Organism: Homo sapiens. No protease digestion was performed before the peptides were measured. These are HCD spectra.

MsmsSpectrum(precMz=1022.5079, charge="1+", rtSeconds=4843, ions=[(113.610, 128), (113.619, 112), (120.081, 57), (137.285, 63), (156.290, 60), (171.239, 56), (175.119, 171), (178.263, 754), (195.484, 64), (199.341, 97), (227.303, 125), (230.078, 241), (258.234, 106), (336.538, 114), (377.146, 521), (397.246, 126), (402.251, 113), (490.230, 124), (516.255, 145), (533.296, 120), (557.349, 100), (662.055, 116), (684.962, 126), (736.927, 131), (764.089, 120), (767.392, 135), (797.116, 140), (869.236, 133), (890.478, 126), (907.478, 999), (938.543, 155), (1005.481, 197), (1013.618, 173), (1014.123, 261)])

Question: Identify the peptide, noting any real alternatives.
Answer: {"DNFLMGIGR": "99%"}

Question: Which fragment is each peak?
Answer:
120.08 imm(F)
175.12 y1
230.08 b2
377.15 b3
490.23 b4
907.48 y8
1005.48 prec-NH3

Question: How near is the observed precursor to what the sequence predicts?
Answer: m/z calculated: 1022.5088. Resulting error: -0.9 ppm.